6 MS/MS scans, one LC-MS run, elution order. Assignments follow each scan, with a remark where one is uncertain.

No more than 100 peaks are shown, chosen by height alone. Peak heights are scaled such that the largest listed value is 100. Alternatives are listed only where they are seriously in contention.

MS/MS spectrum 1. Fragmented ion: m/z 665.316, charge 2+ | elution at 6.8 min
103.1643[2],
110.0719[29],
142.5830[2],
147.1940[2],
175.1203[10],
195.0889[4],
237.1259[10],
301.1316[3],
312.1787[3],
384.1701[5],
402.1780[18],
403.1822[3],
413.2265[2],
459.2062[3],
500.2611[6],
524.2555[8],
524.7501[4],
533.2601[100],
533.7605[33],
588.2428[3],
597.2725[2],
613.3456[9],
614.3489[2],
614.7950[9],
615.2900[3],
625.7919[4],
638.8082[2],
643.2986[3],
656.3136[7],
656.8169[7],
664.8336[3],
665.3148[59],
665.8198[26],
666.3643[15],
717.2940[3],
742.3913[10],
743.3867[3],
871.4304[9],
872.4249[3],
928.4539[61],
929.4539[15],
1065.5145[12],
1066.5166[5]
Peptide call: no confident match

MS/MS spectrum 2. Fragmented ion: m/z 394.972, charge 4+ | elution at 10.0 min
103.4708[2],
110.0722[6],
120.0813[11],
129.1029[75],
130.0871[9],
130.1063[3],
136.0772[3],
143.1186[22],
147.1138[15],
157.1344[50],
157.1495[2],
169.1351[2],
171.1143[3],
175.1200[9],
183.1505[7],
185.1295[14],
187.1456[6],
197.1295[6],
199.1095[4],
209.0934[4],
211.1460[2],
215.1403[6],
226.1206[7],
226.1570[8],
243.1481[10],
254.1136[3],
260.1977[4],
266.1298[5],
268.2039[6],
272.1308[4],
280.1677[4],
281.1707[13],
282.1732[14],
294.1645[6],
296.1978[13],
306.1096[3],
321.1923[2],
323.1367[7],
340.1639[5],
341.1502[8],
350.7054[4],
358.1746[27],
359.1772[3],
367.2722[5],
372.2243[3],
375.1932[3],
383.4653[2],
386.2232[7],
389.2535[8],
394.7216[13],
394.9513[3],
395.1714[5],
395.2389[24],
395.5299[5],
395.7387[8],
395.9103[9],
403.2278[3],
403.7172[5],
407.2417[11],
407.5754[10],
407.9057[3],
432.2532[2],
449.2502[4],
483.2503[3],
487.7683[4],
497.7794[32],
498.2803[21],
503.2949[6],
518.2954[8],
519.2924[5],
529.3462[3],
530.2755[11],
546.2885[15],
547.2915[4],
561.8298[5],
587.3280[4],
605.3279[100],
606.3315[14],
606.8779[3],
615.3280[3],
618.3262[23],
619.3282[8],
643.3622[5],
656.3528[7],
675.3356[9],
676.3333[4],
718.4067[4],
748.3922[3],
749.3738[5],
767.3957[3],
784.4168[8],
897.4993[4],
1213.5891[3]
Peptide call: NKDPKPLQHW(ox)AVK
Match probability: 60%
Not ruled out: NKDPKPLQH(ox)WAVK (prob. 15%); something else (prob. 25%)
Positional isomers that this scan does not fully resolve.
Explained peaks under the best match: {"110.0722": "immonium H", "129.1029": "y1-H2O", "130.0871": "y1-NH3", "130.1063": "y1-H2O isotope", "147.1138": "y1", "226.1206": "b2-NH3", "243.1481": "b2", "340.1639": "b3-H2O", "341.1502": "b3-NH3", "358.1746": "b3", "359.1772": "b3 isotope", "407.2417": "y10 3+", "407.5754": "y10 3+ isotope", "407.9057": "y10 3+ 2nd isotope", "449.2502": "y7 2+", "497.7794": "y8 2+", "498.2803": "y8 2+ isotope", "519.2924": "y4", "561.8298": "y9 2+", "656.3528": "y5", "749.3738": "PLQHW(ox)A internal", "767.3957": "y6-NH3", "784.4168": "y6", "897.4993": "y7"}

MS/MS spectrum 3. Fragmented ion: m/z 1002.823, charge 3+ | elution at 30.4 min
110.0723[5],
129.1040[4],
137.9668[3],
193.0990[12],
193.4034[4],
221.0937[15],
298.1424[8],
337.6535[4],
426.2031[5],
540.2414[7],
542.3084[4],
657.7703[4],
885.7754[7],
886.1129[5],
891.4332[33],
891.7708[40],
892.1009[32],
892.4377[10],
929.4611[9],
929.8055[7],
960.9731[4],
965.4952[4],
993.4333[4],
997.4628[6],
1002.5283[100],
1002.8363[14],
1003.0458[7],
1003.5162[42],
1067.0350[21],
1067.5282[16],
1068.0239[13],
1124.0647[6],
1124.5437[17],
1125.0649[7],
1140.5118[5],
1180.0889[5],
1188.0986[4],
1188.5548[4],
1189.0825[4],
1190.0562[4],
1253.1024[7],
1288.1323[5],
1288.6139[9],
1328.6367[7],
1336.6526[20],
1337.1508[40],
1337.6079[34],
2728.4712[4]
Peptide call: GYLPAEQN(deam)PDVFHGVGPFDRETGEVFK
Match probability: 75%
Not ruled out: GYLPAEQ(deam)NPDVFHGVGPFDRETGEVFK (prob. 10%); something else (prob. 15%)
Positional isomers that this scan does not fully resolve.
Explained peaks under the best match: {"110.0723": "immonium H", "129.1040": "y1-H2O", "193.0990": "a2", "221.0937": "b2", "298.1424": "PAE internal", "426.2031": "PAEQ internal", "929.4611": "y25 3+", "960.9731": "y17 2+", "965.4952": "y8", "1067.0350": "y19 2+", "1067.5282": "y19 2+ isotope", "1068.0239": "y19 2+ 2nd isotope", "1124.5437": "y20 2+", "1188.5548": "y21 2+", "1253.1024": "y22 2+", "1288.6139": "y23 2+", "1328.6367": "y24-NH3 2+", "1337.1508": "y24 2+"}

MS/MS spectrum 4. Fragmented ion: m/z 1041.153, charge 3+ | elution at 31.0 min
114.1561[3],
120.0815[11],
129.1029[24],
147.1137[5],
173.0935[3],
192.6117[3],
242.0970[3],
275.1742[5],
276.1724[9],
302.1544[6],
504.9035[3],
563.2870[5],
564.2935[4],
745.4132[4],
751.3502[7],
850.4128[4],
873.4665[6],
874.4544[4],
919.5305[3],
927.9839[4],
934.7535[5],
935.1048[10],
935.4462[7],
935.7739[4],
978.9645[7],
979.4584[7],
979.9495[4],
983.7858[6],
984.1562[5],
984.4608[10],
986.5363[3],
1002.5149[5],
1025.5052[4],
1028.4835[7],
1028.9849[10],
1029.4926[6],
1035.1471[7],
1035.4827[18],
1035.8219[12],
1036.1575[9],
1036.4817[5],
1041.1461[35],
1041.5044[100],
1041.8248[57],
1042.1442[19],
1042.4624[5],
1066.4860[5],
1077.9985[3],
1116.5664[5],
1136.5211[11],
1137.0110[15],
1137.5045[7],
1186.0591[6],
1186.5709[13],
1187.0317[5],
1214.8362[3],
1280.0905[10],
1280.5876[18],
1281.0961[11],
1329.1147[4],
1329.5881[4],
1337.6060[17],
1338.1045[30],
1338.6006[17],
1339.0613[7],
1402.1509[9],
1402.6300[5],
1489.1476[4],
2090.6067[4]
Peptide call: ATFKDGMVTDVGGINDQSFNEGAWNGLQK with a sodium ion in place of a proton (+21.982 Da); the site is not settled
Match probability: 40%
Not ruled out: something else (prob. 60%)
Explained peaks: {"120.0815": "immonium F", "129.1029": "y1-H2O", "147.1137": "y1", "173.0935": "b2", "275.1742": "y2", "276.1724": "FK internal", "302.1544": "b3-H2O", "563.2870": "b5", "564.2935": "b5 isotope", "745.4132": "y6", "751.3502": "b7", "850.4128": "b8", "873.4665": "y8", "978.9645": "y18 2+", "979.4584": "y18 2+ isotope", "1002.5149": "y9", "1028.4835": "y19 2+", "1028.9849": "y19 2+ isotope", "1029.4926": "y19 2+ 2nd isotope", "1035.1471": "prec-H2O 3+", "1035.4827": "prec-NH3 3+", "1035.8219": "prec-NH3 3+ isotope", "1036.1575": "prec-NH3 3+ 2nd isotope", "1066.4860": "b10", "1116.5664": "y10", "1136.5211": "y21 2+", "1186.0591": "y22 2+", "1186.5709": "y22 2+ isotope", "1280.0905": "y24 2+", "1280.5876": "y24 2+ isotope", "1281.0961": "y24 2+ 2nd isotope", "1337.6060": "y25 2+", "1338.1045": "y25 2+ isotope", "1338.6006": "y25 2+ 2nd isotope"}

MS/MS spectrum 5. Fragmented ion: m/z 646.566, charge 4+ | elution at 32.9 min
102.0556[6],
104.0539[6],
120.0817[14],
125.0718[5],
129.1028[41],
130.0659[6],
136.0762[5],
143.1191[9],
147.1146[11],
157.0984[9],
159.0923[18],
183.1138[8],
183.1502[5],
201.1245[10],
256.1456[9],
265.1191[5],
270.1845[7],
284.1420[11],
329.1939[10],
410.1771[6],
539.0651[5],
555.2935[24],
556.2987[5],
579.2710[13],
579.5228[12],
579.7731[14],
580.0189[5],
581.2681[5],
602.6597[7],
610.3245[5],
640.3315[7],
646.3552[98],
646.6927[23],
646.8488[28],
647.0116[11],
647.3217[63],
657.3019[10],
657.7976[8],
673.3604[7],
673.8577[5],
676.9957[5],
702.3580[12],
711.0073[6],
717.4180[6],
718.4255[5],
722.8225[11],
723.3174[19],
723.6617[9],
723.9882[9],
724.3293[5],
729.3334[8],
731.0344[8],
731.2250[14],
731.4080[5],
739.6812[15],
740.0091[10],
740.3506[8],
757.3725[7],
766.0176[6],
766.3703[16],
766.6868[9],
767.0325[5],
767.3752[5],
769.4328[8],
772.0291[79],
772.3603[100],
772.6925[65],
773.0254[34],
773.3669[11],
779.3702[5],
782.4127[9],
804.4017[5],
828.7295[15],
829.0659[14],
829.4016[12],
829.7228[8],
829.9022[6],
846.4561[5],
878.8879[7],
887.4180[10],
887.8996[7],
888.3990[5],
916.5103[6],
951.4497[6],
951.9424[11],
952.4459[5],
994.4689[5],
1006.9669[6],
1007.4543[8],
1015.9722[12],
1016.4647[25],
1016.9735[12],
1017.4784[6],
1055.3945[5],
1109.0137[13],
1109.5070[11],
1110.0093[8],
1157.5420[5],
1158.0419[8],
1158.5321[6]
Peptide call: VGLPWEKDTLMGSQINQMQLEK and a calcium ion in place of two protons (+37.947 Da), position not fixed by the fragments
Match probability: 40%
Not ruled out: something else (prob. 60%)
Explained peaks: {"102.0556": "immonium E", "104.0539": "immonium M", "129.1028": "a2", "147.1146": "y1", "157.0984": "b2", "159.0923": "immonium W", "270.1845": "b3", "579.2710": "y19 4+", "579.5228": "y19 4+ isotope", "579.7731": "y19 4+ 2nd isotope", "580.0189": "y19 4+ 3rd isotope", "657.3019": "y11 2+", "657.7976": "y11 2+ isotope", "722.8225": "y12 2+", "723.3174": "y12 2+ isotope", "739.6812": "y18 3+", "740.0091": "y18 3+ isotope", "772.0291": "y19 3+", "772.3603": "y19 3+ isotope", "772.6925": "y19 3+ 2nd isotope", "773.0254": "y19 3+ 3rd isotope", "779.3702": "y13 2+", "828.7295": "y21 3+", "829.0659": "y21 3+ isotope", "829.4016": "y21 3+ 2nd isotope", "878.8879": "y15-NH3 2+", "951.4497": "y16 2+", "1006.9669": "y17-H2O 2+", "1007.4543": "y17-NH3 2+", "1015.9722": "y17 2+", "1016.4647": "y17 2+ isotope", "1016.9735": "y17 2+ 2nd isotope", "1017.4784": "y17 2+ 3rd isotope", "1109.0137": "y18 2+", "1109.5070": "y18 2+ isotope", "1110.0093": "y18 2+ 2nd isotope", "1157.5420": "y19 2+", "1158.0419": "y19 2+ isotope"}

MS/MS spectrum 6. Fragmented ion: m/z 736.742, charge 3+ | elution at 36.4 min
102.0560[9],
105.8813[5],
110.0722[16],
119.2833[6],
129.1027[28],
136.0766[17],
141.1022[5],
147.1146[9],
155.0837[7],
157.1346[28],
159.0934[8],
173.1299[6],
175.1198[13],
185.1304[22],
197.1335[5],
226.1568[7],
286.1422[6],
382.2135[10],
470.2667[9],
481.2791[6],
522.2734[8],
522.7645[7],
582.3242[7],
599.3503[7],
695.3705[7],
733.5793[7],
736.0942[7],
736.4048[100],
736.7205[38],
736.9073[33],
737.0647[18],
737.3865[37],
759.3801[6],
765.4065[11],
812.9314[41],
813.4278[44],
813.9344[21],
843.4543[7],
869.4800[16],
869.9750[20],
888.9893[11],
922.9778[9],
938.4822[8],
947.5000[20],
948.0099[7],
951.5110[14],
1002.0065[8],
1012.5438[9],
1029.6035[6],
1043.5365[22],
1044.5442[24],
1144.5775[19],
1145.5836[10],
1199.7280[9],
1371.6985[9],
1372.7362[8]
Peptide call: ALEGVLPGVQVTPDYFFAKR picked at isotope +1
Match probability: 90%
Theoretical neutral mass: 2206.1786 Da | Explained intensity: 58% | Backbone bonds with an ion: 8 of 19
Explained peaks: {"102.0560": "immonium E", "136.0766": "immonium Y", "155.0837": "PG internal", "157.1346": "a2", "175.1198": "y1", "185.1304": "b2", "286.1422": "EGV internal", "382.2135": "PGVQ internal", "470.2667": "b5", "481.2791": "PGVQV internal", "522.2734": "y8 2+", "582.3242": "PGVQVT internal", "736.4048": "prec 3+", "812.9314": "y14 2+", "813.4278": "y14 2+ isotope", "813.9344": "y14 2+ 2nd isotope", "869.4800": "y15 2+", "869.9750": "y15 2+ isotope", "947.5000": "y17 2+", "948.0099": "y17 2+ isotope", "1043.5365": "y8", "1044.5442": "y8 isotope", "1144.5775": "y9", "1145.5836": "y9 isotope", "1371.6985": "y11"}

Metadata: The analysed material came from Acididesulfobacillus acetoxydans. Recorded for this sample: strain: DSM 29876; material: cells; medium: anoxic basal medium with glycerol and yeast extract; time: mid-exponential phase; treatment: nitrate as electron acceptor (20 mM nitrate). The enzyme used for digestion was trypsin. MS/MS on Orbitrap Exploris 480, fragmentation by HCD.